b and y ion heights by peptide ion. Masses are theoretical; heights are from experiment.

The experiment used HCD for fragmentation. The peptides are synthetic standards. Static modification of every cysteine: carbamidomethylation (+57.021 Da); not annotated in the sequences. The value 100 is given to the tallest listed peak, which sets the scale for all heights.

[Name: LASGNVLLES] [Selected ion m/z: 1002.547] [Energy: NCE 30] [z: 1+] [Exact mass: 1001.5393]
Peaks
(185.128 8) b2
(235.092 4) y2
(272.160 4) b3
(348.177 6) y3
(443.225 30) b5
(461.261 3) y4
(542.293 100) b6
(560.329 3) y5
(655.377 62) b7
(768.461 20) b8
(897.504 7) b9

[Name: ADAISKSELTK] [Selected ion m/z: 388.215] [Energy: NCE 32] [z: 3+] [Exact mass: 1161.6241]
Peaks
(147.113 31) y1
(187.071 64) b2
(248.160 31) y2
(258.108 11) b3
(353.211 9) y6^2
(361.245 17) y3
(396.727 34) y7^2
(453.269 19) y8^2
(488.787 12) y9^2
(490.287 9) y4
(546.301 13) y10^2
(577.319 66) y5
(705.414 23) y6
(792.446 100) y7
(905.530 9) y8

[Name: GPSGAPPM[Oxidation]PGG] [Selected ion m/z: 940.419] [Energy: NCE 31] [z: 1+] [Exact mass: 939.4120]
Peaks
(230.114 3) y3
(370.172 3) b5
(377.149 3) y4
(467.225 7) b6
(474.202 3) y5
(564.278 1) b7
(571.254 100) y6
(642.292 2) y7
(711.313 17) b8